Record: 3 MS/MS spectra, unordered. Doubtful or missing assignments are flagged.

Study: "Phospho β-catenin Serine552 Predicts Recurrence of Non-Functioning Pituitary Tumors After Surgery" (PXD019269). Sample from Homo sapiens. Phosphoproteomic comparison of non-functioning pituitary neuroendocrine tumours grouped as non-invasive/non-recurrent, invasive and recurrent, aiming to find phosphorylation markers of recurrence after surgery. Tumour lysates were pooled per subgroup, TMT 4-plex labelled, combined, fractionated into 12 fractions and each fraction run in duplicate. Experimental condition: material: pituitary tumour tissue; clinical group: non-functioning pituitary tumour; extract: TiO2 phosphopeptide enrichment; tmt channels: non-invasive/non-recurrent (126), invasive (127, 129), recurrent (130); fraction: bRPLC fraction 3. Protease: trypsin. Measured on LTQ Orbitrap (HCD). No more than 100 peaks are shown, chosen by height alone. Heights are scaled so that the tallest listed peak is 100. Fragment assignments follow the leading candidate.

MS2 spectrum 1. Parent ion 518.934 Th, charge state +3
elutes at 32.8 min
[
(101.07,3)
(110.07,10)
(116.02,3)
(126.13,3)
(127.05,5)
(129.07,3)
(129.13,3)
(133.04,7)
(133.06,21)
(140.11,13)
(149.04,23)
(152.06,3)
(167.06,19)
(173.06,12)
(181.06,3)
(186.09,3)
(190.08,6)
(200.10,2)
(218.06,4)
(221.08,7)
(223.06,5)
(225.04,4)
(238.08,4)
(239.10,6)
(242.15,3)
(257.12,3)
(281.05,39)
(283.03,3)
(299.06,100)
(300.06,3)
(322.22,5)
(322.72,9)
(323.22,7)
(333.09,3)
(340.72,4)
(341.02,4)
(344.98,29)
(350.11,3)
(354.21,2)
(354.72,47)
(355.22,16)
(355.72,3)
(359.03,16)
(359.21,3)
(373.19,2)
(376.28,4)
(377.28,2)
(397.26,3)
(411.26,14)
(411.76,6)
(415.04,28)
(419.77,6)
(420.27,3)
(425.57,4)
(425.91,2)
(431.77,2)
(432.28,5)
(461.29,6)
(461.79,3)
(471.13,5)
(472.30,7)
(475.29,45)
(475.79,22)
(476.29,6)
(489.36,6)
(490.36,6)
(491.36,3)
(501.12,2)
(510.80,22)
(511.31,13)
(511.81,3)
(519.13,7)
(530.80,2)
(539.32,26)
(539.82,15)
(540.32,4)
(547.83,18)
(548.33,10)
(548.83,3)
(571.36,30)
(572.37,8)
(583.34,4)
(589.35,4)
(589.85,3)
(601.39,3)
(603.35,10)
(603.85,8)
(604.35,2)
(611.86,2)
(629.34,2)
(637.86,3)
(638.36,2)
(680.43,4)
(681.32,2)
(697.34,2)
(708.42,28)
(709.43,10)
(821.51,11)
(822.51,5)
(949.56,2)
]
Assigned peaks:
101.07 → imm(Q)
110.07 → imm(H)
126.13 → tag reporter
129.13 → tag reporter
133.04 → imm(C(cam))
133.06 → y1
173.06 → y2-NH3
190.08 → y2
257.12 → int. QAG
333.09 → y3-NH3
350.11 → y3
354.72 → b4(2+)
355.22 → b4(2+)+i
355.72 → b4(2+)+2i
359.21 → b1
411.26 → b5(2+)
411.76 → b5(2+)+i
472.30 → b2
475.29 → b6(2+)
475.79 → b6(2+)+i
476.29 → b6(2+)+2i
510.80 → b7(2+)
511.31 → b7(2+)+i
511.81 → b7(2+)+2i
530.80 → b8-NH3(2+)
539.32 → b8(2+)
539.82 → b8(2+)+i
540.32 → b8(2+)+2i
571.36 → b3
572.37 → b3+i
603.35 → b9(2+)
603.85 → b9(2+)+i
604.35 → b9(2+)+2i
680.43 → a4
708.42 → b4
709.43 → b4+i
821.51 → b5
822.51 → b5+i
949.56 → b6
Top candidate: [TMT6plex]-EIVHLQAGQC[Carbamidomethyl]GN - 0.50 / [TMT6plex]-EIVHIQAGQC[Carbamidomethyl]GN - 0.50
I/L variants: identical fragment masses.

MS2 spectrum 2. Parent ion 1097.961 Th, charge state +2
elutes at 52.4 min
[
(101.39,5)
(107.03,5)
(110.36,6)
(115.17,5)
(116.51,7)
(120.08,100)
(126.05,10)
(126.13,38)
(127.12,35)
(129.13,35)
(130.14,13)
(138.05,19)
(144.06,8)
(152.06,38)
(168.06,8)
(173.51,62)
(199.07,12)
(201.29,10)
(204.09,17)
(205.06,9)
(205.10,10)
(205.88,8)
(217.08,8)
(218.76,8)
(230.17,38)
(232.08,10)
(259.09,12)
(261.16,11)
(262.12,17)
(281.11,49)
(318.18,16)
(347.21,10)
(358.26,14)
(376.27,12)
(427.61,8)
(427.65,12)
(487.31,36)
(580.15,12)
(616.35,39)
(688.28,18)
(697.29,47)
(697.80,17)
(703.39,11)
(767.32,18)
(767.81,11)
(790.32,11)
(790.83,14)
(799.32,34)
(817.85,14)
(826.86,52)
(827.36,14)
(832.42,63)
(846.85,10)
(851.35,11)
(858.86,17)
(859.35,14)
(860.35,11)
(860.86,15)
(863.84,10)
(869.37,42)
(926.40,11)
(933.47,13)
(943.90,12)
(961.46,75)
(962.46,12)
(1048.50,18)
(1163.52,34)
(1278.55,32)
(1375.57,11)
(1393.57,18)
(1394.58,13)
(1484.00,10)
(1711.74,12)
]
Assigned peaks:
120.08 → imm(F)
126.13 → tag reporter
127.12 → tag reporter
129.13 → tag reporter
130.14 → tag reporter
199.07 → int. ES-H2O
205.06 → int. M[Oxidation]G
205.10 → int. GF
217.08 → int. ES
230.17 → tag ion
259.09 → int. EE
261.16 → int. LF
262.12 → int. GFG
281.11 → y2
318.18 → int. FGL
487.31 → b2
616.35 → b3
688.28 → b10-H2O(2+)
697.29 → b10(2+)
697.80 → b10(2+)+i
703.39 → b4
790.32 → b12-H2O(2+)
799.32 → b12(2+)
832.42 → b5
863.84 → b13-H2O(2+)
933.47 → a6
961.46 → b6
962.46 → b6+i
1048.50 → b7
1163.52 → b8
1278.55 → b9
1375.57 → b10-H2O
1393.57 → b10
1394.58 → b10+i
Top candidate: K[TMT6plex]EESEESDDDM[Oxidation]GFGLFD - 0.95

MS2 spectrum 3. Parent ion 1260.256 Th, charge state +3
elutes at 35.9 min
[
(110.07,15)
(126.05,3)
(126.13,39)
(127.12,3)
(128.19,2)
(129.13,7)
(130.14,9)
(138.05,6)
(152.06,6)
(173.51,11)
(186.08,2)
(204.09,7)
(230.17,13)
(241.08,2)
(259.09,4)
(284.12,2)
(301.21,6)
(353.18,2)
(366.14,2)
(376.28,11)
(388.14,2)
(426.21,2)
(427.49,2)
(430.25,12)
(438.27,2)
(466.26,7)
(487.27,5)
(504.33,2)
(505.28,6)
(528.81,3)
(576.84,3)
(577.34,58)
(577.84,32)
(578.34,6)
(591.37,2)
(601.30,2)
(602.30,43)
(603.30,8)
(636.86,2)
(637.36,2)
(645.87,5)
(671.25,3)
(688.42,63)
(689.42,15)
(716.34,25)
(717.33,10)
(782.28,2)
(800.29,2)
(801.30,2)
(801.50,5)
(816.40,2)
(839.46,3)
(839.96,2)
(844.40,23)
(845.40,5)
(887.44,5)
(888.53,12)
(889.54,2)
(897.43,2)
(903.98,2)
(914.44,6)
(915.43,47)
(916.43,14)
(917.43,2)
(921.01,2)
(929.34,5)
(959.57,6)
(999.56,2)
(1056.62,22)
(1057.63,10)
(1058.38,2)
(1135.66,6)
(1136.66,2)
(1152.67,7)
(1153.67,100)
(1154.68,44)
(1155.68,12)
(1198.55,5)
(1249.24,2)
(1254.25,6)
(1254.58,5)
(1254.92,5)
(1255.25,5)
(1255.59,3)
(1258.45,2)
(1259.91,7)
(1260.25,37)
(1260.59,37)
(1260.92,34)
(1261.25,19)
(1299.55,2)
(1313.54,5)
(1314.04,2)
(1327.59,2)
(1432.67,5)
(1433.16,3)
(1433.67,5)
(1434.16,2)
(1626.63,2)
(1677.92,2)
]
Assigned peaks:
110.07 → imm(H)
126.13 → tag reporter
127.12 → tag reporter
129.13 → tag reporter
130.14 → tag reporter
230.17 → tag ion
241.08 → int. EE-H2O
259.09 → int. EE
284.12 → int. PGE
301.21 → b1
353.18 → int. PPAS
376.28 → y1
388.14 → int. EEE
430.25 → b2
466.26 → int. PPASL
487.27 → b3
504.33 → y2
528.81 → y8(2+)
577.34 → y9(2+)
577.84 → y9(2+)+i
578.34 → y9(2+)+2i
591.37 → y3
602.30 → b4
603.30 → b4+i
636.86 → y10-H2O(2+)
637.36 → y10-H2O(2+)+i
645.87 → y10(2+)
671.25 → int. PGEEEE
688.42 → y4
689.42 → y4+i
716.34 → b5
801.50 → y5
816.40 → a6
839.46 → y14(2+)
839.96 → y14(2+)+i
844.40 → b6
845.40 → b6+i
887.44 → a7
888.53 → y6
889.54 → y6+i
897.43 → b7-H2O
903.98 → y15(2+)
915.43 → b7
916.43 → b7+i
917.43 → b7+2i
959.57 → y7
1056.62 → y8
1057.63 → y8+i
1135.66 → y9-H2O
1136.66 → y9-H2O+i
1153.67 → y9
1154.68 → y9+i
1155.68 → y9+2i
1198.55 → b10
1254.25 → parent-H2O(3+)
1254.58 → parent-H2O(3+)+i
1254.92 → parent-H2O(3+)+2i
1255.25 → parent-H2O(3+)+3i
1260.25 → parent(3+)
1260.59 → parent(3+)+i
1260.92 → parent(3+)+2i
1261.25 → parent(3+)+3i
1313.54 → b22(2+)
1314.04 → b22(2+)+i
1327.59 → b11
1432.67 → y24(2+)
1433.16 → y24(2+)+i
1433.67 → y24(2+)+2i
1434.16 → y24(2+)+3i
Top candidate: [TMT6plex]-AEGN[Deamidated]NQAPGEEEEEEEEATNTHPPASLPSQK[TMT6plex] - 0.90 / [TMT6plex]-AEGNN[Deamidated]QAPGEEEEEEEEATNTHPPASLPSQK[TMT6plex] - 0.05
Localization is not certain.